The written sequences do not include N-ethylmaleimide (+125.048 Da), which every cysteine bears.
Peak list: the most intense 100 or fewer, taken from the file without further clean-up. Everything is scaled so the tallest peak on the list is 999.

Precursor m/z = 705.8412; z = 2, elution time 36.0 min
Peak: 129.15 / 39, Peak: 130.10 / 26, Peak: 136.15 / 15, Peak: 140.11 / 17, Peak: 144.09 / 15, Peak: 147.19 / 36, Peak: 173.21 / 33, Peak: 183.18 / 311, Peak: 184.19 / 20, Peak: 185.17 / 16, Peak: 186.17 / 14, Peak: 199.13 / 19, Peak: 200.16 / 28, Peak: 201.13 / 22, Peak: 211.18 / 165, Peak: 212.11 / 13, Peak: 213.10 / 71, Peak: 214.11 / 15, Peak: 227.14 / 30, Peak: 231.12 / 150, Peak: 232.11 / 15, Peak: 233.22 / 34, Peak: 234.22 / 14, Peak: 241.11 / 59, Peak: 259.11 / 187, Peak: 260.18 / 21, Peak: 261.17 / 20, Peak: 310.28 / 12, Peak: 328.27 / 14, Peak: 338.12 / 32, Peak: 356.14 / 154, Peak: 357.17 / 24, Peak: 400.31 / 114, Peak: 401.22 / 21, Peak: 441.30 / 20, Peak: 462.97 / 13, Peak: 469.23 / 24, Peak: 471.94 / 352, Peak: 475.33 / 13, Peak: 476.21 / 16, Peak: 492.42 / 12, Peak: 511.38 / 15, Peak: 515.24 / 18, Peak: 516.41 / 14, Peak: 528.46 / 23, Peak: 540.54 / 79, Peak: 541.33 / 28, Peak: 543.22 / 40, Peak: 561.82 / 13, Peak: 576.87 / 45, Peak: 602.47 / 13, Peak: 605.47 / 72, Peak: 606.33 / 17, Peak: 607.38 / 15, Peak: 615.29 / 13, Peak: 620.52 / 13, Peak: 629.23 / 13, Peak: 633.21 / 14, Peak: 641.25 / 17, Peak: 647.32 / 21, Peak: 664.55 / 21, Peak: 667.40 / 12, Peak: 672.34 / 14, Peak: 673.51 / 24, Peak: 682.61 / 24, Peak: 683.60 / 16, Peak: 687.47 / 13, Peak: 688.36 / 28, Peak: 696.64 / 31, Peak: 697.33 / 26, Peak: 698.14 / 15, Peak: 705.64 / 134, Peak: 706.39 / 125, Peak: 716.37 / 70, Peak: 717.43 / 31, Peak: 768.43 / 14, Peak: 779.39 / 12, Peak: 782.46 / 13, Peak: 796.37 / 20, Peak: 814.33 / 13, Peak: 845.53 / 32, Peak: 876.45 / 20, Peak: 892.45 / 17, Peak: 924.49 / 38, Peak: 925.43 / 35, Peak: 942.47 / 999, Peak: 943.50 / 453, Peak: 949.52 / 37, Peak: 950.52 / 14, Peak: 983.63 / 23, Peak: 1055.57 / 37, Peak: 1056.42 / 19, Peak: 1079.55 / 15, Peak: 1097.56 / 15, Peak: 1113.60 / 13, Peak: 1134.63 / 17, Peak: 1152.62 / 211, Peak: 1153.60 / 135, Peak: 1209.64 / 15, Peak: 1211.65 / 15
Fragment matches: y1 at 147.19, y4 at 400.31, y7 at 716.37, y8 at 845.53, y9 at 942.47, y9++ at 471.94, y10 at 1055.57, y10++ at 528.46, y11 at 1152.62, y11++ at 576.87, b2 at 259.11, b3 at 356.14, b4 at 469.23, y1-H2O at 129.15, y9-H2O at 924.49, b2-H2O at 241.11, b3-H2O at 338.12, a2 at 231.12, b3 isotope at 357.17, y4 isotope at 401.22, y7 isotope at 717.43, y9 isotope at 943.50, y10 isotope at 1056.42, y11 isotope at 1153.60
ID: [+42.0106]-SEPIPESNDGPVK
Reliability: highly likely
Formula: C60H95N15O24
Calculated mass: 1409.6674 Da
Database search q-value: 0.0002
Organism: Homo sapiens
Stretches of unproven order: S1-E2, S7-D9, G10-V12

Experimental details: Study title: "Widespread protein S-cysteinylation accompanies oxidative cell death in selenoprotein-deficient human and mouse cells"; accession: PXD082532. Species in the dataset: Homo sapiens and Mus musculus. Sample conditions: extract: in-gel tryptic digest. Proteins were digested with trypsin. Setup: Orbitrap Fusion Lumos, HCD. Fragments were measured at unit resolution, so match them within 0.5 m/z.